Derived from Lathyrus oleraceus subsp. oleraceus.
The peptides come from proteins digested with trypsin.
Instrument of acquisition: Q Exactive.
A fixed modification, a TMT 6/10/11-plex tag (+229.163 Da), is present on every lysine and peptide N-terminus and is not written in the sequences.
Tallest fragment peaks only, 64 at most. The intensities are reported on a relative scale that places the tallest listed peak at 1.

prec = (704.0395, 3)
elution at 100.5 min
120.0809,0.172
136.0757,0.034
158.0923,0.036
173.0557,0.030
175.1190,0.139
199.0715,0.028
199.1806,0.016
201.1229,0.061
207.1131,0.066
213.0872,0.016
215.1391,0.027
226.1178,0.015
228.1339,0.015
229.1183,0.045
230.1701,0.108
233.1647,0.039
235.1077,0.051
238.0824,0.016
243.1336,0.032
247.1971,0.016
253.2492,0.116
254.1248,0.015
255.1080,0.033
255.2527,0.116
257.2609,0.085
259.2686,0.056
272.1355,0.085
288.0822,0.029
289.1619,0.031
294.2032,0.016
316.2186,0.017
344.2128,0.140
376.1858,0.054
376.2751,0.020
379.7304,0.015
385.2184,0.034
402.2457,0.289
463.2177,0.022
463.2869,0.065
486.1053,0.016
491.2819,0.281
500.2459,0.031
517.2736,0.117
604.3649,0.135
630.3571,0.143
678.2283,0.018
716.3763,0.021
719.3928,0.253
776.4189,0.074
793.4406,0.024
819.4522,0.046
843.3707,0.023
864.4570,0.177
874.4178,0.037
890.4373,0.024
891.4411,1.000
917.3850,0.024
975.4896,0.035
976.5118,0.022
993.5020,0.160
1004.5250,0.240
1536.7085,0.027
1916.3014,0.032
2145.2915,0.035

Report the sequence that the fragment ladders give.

From precursor m/z 704.0395 and charge 3+, the neutral mass comes to 2109.097 Da.

y-ion series, C-terminus onward, starting at 19.018 (water plus a proton):
y1 175.1190: +156.1012 = R
y2 289.1619: +114.0429 = N
y3 402.2457: +113.0838 = L/I
y4 517.2736: +115.0279 = D
y5 630.3571: +113.0835 = L/I
y7 864.4570: +234.0999 = a gap consistent with A + Y, or F + S, or H + P
y8 993.5020: +129.0450 = E
Last y ion to whole peptide (MH+): 1116.60 = an unread stretch

Starting from a proton (1.007), the b series reads from the N-terminus:
b1 344.2128: +343.2055 = N with the terminal +229.16
b2 491.2819: +147.0691 = F
b3 604.3649: +113.0830 = L/I
b4 719.3928: +115.0279 = D
b5 776.4189: +57.0261 = G
b6 891.4411: +115.0222 = D
b7 1004.5250: +113.0839 = L/I

From b 1004.5250, y 993.5020 and the neutral mass: 113.08 = L/I

Result: NFLDGDLLE<gap 234.0999>LDLNR, incomplete where a mass is shown. Any L could be I.

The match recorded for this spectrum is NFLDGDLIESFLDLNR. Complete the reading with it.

- SF: calculated 234.100, observed 234.0999
The peptide's calculated mass is 2109.095 Da.

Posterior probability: 0.99
Assigned peaks: b6 = 891.4411; y3 = 402.2457; b2 = 491.2819; b4 = 719.3928; b7 = 1004.5250; y7 = 864.4570; Imm-F = 120.0809; y8 = 993.5020; y5 = 630.3571; b1 = 344.2128; y1 = 175.1190; b3 = 604.3649; y4 = 517.2736; tag ion = 230.1701; y2-NH3 = 272.1355; b5 = 776.4189; internal-SF-CO = 207.1131; a2 = 463.2869; internal-LD-CO = 201.1229; internal-FLD = 376.1858; internal-SF = 235.1077; internal-LD = 229.1183; b6-NH3 = 874.4178; y1-NH3 = 158.0923; y8-H2O = 975.4896; y3-NH3 = 385.2184; internal-IE = 243.1336; y2 = 289.1619; y4-NH3 = 500.2459; internal-DG = 173.0557; internal-DGD = 288.0822; internal-IE-CO = 215.1391; internal-SFLD = 463.2177; a1 = 316.2186; internal-LN = 228.1339